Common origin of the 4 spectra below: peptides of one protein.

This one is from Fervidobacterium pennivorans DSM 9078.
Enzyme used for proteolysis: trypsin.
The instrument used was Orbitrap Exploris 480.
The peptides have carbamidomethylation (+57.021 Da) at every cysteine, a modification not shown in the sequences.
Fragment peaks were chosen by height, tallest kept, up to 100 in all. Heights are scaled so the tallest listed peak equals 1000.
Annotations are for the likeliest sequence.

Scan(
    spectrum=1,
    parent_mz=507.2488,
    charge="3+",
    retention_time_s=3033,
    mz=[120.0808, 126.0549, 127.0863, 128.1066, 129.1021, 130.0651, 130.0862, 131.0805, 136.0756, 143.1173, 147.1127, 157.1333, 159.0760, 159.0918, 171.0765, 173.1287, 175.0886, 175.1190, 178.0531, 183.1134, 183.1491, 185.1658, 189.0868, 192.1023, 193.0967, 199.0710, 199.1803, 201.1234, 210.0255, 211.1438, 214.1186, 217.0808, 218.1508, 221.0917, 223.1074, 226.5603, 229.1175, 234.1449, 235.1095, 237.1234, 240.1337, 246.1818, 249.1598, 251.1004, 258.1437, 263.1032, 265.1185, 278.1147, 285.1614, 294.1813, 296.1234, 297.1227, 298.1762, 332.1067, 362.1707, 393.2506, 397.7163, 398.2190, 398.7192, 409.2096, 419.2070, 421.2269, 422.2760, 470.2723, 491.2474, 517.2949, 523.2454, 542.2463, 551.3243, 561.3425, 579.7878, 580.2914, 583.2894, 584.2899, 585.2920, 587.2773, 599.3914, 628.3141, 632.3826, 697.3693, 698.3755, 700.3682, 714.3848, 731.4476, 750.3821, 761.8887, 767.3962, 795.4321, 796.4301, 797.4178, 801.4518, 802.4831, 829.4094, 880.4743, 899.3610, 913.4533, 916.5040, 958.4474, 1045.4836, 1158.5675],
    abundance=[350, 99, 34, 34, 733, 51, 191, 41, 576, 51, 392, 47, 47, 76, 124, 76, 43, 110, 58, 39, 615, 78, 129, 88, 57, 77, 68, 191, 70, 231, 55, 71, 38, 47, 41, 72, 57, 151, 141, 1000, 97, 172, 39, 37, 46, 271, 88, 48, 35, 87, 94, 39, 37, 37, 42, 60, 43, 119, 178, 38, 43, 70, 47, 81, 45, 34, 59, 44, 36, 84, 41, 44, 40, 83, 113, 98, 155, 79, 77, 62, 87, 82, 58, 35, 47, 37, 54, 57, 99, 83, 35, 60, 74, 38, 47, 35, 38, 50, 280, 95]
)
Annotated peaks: 147.11 [y1], 294.18 [y2], 422.28 [y3], 551.32 [y4], 714.38 [y5], 829.41 [y6], 958.45 [y7], 1045.48 [y8], 523.25 [y8^2], 1158.57 [y9], 579.79 [y9^2], 628.31 [y10^2], 265.12 [b2], 362.17 [b3], 129.10 [y1-H2O], 130.09 [y1-NH3], 237.12 [a2], 298.18 [int(PLS)], 332.11 [int(SED)], 542.25 [int(PLSED)], 120.08 [imm(F)], 136.08 [imm(Y)], 580.29 [y9^2 iso1]
First choice: TYPLSEDYEKFK
Confidence: almost certain, 99%
Other candidates: -

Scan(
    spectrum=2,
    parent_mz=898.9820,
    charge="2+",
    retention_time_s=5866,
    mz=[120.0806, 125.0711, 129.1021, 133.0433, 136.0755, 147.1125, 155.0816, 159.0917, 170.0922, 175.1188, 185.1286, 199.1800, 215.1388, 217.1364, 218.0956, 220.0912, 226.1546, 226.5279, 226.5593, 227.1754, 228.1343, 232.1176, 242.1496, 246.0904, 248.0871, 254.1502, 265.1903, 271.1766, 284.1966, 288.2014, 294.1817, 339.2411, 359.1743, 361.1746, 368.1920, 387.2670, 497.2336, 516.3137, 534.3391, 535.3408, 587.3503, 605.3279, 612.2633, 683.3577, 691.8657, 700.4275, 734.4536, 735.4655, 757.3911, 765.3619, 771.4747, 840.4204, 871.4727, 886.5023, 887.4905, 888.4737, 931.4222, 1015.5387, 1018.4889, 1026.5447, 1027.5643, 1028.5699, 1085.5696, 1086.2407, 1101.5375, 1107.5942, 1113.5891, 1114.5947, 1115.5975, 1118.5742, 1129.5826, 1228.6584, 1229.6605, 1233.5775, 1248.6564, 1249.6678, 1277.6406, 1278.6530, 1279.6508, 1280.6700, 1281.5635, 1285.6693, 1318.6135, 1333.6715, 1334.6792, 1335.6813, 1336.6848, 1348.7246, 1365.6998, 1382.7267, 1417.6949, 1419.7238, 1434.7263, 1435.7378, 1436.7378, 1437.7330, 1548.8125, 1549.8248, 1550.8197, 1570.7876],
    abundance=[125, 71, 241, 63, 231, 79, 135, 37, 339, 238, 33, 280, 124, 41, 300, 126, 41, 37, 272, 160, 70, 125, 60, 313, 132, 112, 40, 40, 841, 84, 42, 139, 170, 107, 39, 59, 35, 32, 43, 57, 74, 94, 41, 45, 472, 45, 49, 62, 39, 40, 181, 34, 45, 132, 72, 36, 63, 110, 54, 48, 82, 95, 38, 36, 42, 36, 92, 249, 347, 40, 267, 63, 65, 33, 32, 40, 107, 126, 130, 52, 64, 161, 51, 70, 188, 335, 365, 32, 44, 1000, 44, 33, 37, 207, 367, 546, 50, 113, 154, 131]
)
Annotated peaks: 175.12 [y1], 288.20 [y2], 387.27 [y3], 516.31 [y4], 587.35 [y5], 700.43 [y6], 771.47 [y7], 886.50 [y8], 1015.54 [y9], 1129.58 [y10], 1228.66 [y11], 1285.67 [y12], 1382.73 [y13], 691.87 [y13^2], 757.39 [y14^2], 1570.79 [y15], 227.18 [b2], 284.20 [b3], 271.18 [y2-NH3], 1365.70 [y13-NH3], 683.36 [y13-NH3^2], 199.18 [a2], 254.15 [int(PGV)], 368.19 [int(PGVN)], 497.23 [int(PGVNE)], 612.26 [int(PGVNED)], 1229.66 [y11 iso1]
First choice: IIGMPGVNEDALAEVLR
Confidence: almost certain, 99%
Other candidates: -

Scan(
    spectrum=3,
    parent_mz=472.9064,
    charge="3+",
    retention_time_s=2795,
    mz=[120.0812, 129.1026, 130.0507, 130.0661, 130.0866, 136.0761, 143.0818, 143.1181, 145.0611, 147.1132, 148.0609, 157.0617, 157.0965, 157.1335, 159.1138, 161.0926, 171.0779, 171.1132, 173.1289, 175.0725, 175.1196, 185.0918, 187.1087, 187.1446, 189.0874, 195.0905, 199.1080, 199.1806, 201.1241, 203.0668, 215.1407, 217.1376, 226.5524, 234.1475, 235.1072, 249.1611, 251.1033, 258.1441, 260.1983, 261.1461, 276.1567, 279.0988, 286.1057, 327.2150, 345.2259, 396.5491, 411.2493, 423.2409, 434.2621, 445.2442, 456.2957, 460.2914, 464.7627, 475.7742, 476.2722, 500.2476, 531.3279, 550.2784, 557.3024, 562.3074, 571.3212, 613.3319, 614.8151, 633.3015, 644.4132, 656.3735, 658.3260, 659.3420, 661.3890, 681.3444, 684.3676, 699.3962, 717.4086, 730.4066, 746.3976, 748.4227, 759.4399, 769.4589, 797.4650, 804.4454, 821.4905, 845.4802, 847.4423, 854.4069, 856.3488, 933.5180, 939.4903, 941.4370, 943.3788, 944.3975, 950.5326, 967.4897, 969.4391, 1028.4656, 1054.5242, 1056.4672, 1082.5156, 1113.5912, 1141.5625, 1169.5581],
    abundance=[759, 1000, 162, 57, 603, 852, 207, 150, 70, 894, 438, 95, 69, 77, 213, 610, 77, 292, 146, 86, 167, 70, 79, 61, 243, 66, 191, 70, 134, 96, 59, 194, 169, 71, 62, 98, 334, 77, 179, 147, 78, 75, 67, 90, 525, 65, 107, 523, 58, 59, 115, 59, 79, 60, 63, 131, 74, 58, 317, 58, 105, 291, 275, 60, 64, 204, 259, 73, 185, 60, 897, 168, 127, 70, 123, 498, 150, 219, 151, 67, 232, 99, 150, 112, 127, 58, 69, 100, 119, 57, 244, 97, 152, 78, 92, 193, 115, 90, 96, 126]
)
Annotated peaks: 147.11 [y1], 260.20 [y2], 187.14 [y3^2], 821.49 [y6], 411.25 [y6^2], 950.53 [y7], 475.77 [y7^2], 1113.59 [y8], 557.30 [y8^2], 614.82 [y9^2], 658.33 [y10^2], 189.09 [b2], 129.10 [y1-H2O], 130.09 [y1-NH3], 171.08 [b2-H2O], 286.11 [b3-H2O], 161.09 [a2], 136.08 [imm(Y)], 476.27 [y7^2 iso1]
First choice: TSDYEYRELLK
Confidence: almost certain, 99%
Other candidates: -

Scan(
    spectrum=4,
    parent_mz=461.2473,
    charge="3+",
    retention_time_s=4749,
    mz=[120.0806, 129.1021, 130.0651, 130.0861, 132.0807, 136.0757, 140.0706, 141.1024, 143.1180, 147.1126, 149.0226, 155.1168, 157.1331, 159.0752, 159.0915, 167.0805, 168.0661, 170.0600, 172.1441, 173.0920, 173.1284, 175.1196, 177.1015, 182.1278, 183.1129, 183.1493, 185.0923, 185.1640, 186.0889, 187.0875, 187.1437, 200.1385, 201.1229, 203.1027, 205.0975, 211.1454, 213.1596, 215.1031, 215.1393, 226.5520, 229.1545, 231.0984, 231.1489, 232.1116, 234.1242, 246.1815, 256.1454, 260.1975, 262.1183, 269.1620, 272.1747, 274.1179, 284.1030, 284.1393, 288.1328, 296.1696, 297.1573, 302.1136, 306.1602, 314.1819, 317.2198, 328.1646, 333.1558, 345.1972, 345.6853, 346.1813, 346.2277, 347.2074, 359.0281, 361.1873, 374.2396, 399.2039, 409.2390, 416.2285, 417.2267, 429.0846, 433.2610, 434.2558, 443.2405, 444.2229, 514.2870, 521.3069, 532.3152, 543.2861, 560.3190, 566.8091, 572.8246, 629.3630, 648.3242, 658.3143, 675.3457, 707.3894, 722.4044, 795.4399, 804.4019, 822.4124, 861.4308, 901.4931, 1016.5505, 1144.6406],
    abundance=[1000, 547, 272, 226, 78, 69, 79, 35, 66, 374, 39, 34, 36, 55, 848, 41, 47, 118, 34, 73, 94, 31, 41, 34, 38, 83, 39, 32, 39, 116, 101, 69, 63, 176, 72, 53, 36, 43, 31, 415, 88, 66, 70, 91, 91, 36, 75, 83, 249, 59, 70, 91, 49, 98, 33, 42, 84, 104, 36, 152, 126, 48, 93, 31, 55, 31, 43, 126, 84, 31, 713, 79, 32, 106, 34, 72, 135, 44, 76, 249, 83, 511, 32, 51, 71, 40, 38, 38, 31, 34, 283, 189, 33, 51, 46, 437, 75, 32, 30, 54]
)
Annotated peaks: 147.11 [y1], 260.20 [y2], 317.22 [y3], 374.24 [y4], 521.31 [y5], 707.39 [y6], 822.41 [y7], 200.14 [b2], 314.18 [b3], 560.32 [b5], 675.35 [b6], 861.43 [b7], 129.10 [y1-H2O], 130.09 [y1-NH3], 345.69 [y6-NH3^2], 804.40 [y7-H2O], 182.13 [b2-H2O], 183.11 [b2-NH3], 296.17 [b3-H2O], 297.16 [b3-NH3], 443.24 [b4-H2O], 444.22 [b4-NH3], 543.29 [b5-NH3], 658.31 [b6-NH3], 172.14 [a2], 177.10 [int(FG-CO)], 186.09 [int(AN)], 205.10 [int(FG)], 215.10 [int(VD)], 234.12 [int(NF-CO)], 262.12 [int(NF)], 274.12 [int(DW-CO)], 302.11 [int(DW)], 333.16 [int(ANF)], 361.19 [int(NFV)], 120.08 [imm(F)], 159.09 [imm(W)]
First choice: KANFVDWFGGLK
Confidence: almost certain, 99%
Other candidates: -

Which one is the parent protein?
phosphoenolpyruvate carboxykinase (ATP) (Ferpe_1804, H9UEB4).

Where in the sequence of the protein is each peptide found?
IIGMPGVNEDALAEVLR (91-107), TYPLSEDYEKFK (424-435), KANFVDWFGGLK (473-484), TSDYEYRELLK (495-505).

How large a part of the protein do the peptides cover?
52 of 543 residues, which is 10%.